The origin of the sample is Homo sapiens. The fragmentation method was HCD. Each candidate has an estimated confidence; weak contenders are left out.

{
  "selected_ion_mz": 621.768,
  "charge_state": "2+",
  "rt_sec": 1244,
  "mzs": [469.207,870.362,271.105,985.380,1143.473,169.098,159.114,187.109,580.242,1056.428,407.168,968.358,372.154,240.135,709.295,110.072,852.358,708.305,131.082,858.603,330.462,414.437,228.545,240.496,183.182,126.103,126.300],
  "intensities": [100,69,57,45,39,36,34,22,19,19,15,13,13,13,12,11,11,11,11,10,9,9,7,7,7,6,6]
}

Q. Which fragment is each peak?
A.
110.072 → Imm-H
159.114 → a(2)
169.098 → b(2)-H2O
187.109 → b(2)
240.135 → b(3)-H2O
271.105 → y(2)
372.154 → y(3)
469.207 → y(4)
580.242 → y(5)-H2O
708.305 → y(6)-H2O
852.358 → y(8)-H2O
870.362 → y(8)
968.358 → y(9)-NH3
1056.428 → y(10)

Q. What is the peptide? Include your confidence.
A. VSADGSQEPTHD
Reliability: very high, 99%
Could also be: -

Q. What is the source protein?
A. Armadillo repeat-containing protein 6 (ARMC6, Q6NXE6), residues 79 to 90.

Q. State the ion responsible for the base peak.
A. At m/z 469.207 the ion is y(4), which denotes the last 4 residues (PTHD), charge 1+.

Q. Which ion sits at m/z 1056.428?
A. The peak at m/z 1056.428 comes from y(10), that is, the last 10 residues (ADGSQEPTHD), charge 1+.

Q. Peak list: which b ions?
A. b2.